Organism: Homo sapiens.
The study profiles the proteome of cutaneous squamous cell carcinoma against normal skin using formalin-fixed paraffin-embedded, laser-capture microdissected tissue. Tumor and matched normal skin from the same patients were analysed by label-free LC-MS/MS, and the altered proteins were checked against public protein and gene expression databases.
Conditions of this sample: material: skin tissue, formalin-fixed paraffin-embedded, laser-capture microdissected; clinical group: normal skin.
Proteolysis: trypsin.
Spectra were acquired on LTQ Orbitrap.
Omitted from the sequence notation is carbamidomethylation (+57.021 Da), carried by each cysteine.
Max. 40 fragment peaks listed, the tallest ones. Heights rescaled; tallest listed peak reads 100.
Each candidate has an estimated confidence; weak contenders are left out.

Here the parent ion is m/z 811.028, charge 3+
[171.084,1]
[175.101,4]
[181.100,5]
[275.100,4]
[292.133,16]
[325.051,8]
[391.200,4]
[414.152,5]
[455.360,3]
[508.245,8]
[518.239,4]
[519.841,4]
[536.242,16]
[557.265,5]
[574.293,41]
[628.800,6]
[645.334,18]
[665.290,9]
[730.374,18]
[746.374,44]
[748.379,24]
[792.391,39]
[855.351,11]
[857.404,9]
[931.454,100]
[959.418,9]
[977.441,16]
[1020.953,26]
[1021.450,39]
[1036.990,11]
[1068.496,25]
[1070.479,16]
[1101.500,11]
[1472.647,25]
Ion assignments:
  275.100 b2-NH3
  292.133 b2
  391.200 b3
  557.265 y6-NH3
  574.293 y6
  628.800 y13++
  645.334 y7
  746.374 y8
  857.404 y9-NH3
  931.454 y10
  959.418 b8
  977.441 y19++
  1020.953 y20++
  1021.450 b19++
  1070.479 y21++
  1472.647 y15
Suggested sequence: YQVSSHEQSESTHGQTAPSTGGR
Reliability: probable, 90%
Chemical formula: C98H151N33O40; Matched intensity: 65%; Bond coverage: 10 of 22; Source protein: Filaggrin (FLG, P20930)